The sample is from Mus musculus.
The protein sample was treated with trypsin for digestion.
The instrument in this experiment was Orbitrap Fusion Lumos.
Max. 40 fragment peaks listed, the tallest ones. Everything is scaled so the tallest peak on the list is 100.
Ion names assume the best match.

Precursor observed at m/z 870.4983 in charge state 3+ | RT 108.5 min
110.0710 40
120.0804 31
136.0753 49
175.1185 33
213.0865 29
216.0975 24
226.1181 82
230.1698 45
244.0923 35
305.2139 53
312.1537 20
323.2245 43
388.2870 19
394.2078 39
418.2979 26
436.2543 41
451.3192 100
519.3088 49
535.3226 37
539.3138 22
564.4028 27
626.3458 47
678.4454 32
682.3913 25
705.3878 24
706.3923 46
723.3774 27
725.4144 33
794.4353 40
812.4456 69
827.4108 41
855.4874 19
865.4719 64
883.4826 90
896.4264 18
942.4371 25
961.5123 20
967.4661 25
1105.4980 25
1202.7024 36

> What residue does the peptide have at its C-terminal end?
Residue: lysine (K).

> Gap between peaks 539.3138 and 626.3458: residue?
The gap amounts to 87.0320; the matching residue is serine (S) at residue mass 87.0320.

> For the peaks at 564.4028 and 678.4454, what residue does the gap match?
They sit 114.0426 apart, and that matches asparagine (N) (residue mass 114.0429).

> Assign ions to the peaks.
{"451.3192": "y_1", "564.4028": "y_2", "678.4454": "y_3", "1202.7024": "y_8", "539.3138": "b_2", "626.3458": "b_3", "725.4144": "b_4", "812.4456": "b_5", "883.4826": "b_6", "855.4874": "y_13-NH3^2", "794.4353": "b_5-H2O", "865.4719": "b_6-H2O", "312.1537": "internal PDV", "120.0804": "F immonium", "305.2139": "whole tag"}

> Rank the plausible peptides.
(+304.21)-SFSVSAPQVSIPDVNVNLK(+304.21)
Reliability: almost certain
Other contenders: none

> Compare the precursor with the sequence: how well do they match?
Against the calculated m/z of 870.4980, the error is +0.4 ppm.

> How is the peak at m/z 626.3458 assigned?
m/z 626.3458 is identified as b_3, representing the first 3 residues (SFS), charge 1+.

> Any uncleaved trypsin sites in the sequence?
No missed sites.